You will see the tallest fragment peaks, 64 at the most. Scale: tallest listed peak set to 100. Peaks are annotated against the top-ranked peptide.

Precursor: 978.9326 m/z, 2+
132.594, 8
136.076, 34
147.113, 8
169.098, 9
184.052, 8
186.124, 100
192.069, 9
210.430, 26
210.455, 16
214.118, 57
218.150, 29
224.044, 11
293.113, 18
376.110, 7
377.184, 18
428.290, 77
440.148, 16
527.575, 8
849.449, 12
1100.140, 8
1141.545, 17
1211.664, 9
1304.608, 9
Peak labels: 147.113: y1 | 218.150: y2 | 428.290: y4 | 849.449: y7 | 1141.545: y9 | 1304.608: y10 | 214.118: b2 | 377.184: b3 | 186.124: a2 | 293.113: int(YE) | 440.148: int(YEM(+15.99)) | 136.076: imm(Y)
Top hit: NVYEM(+15.99)YYEYEEPIAK
P(correct): 99%
Alternatives: none found
Modifications: oxidation on M5
Molecular formula: C90H125N17O30S
Cleavages seen: 8 of 14
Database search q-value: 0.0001
Protein match: Uncharacterized protein YdcI (ydcI, O31489)
Taxon: Bacillus subtilis
Neutral mass: 1955.851 Da
Order not fixed by the main ion series: N1-V2, E4-M5, Y7-E8, Y9-E11, P12-I13

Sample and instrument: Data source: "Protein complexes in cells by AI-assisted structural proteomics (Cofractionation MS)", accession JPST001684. Organism: Bacillus subtilis subsp. subtilis str. 168. Experimental condition: strain: 168. Protease used: trypsin. For these measurements the instrument was Q Exactive.